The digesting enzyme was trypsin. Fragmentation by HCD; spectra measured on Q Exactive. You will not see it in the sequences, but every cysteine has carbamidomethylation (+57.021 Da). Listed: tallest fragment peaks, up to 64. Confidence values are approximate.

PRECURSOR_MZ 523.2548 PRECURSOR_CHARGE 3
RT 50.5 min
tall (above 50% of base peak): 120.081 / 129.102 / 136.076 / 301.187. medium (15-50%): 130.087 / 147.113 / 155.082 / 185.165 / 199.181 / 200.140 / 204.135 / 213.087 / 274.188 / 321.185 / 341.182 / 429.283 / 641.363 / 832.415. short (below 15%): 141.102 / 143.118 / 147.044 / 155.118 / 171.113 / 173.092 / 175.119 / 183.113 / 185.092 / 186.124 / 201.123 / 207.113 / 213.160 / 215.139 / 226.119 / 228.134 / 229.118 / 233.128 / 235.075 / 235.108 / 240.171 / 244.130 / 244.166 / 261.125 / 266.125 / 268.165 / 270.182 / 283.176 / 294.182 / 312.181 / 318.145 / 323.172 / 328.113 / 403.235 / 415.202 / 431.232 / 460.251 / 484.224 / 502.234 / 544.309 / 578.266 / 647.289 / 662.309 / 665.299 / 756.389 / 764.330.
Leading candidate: YPGIM[Oxidation]SFDPDKPGK
Conf.: almost certain
Other contenders: nothing close
Mods: oxidation on M5
Molecular formula: C71H106N16O22S
Theoretical neutral mass: 1566.7388 Da
Precursor mass error: +2.4 ppm
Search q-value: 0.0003
Observed mass: 1566.743 Da
Residues whose order the peaks leave open: Y1-P2
Peak annotations:
120.081 → Imm-F
129.102 → y1-18
130.087 → y1-17
136.076 → Imm-Y
143.118 → internal GI-28
147.113 → y1
155.082 → internal PG
171.113 → internal GI
185.092 → internal DP-28
186.124 → y2-18
204.135 → y2
207.113 → internal SF-28
213.087 → internal DP
233.128 → a2
235.075 → internal M[Oxidation]S
235.108 → internal SF
244.130 → internal DK
261.125 → b2
268.165 → internal PGI
283.176 → y3-18
301.187 → y3
312.181 → y6-18(2+)
318.145 → b3
321.185 → y6(2+)
328.113 → internal DPD
341.182 → internal PDK
403.235 → a4
415.202 → internal PGIM[Oxidation]
429.283 → y4
431.232 → b4
502.234 → internal PGIM[Oxidation]S
544.309 → y5
578.266 → b5
641.363 → y6
647.289 → b6-18
665.299 → b6
756.389 → y7